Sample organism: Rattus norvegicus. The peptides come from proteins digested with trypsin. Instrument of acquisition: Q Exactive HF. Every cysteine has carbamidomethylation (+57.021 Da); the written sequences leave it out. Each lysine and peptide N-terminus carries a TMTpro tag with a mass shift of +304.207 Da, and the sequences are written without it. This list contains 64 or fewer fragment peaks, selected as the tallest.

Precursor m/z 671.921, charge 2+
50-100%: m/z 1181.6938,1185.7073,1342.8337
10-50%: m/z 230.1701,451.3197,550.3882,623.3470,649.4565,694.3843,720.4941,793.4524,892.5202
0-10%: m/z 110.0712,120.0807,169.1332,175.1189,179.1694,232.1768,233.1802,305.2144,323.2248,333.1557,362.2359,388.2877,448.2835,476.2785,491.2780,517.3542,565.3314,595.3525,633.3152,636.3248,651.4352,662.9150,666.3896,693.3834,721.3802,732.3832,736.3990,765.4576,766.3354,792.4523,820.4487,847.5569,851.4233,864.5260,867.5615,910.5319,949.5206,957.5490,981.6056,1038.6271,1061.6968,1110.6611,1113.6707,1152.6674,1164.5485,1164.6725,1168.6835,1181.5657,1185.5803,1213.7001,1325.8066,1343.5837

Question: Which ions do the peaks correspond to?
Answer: 451.3197 y1, 550.3882 y2, 649.4565 y3, 720.4941 y4, 867.5615 y5, 981.6056 y6, 362.2359 b1, 476.2785 b2, 623.3470 b3, 694.3843 b4, 793.4524 b5, 892.5202 b6, 448.2835 a2, 595.3525 a3, 666.3896 a4, 765.4576 a5, 864.5260 a6, 662.9150 precursor-H2O^2+, 1342.8337 precursor, 333.1557 internal NFA, 120.0807 imm. F, 305.2144 cleaved tag

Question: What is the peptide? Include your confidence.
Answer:
  GNFAVVK - confident, 99%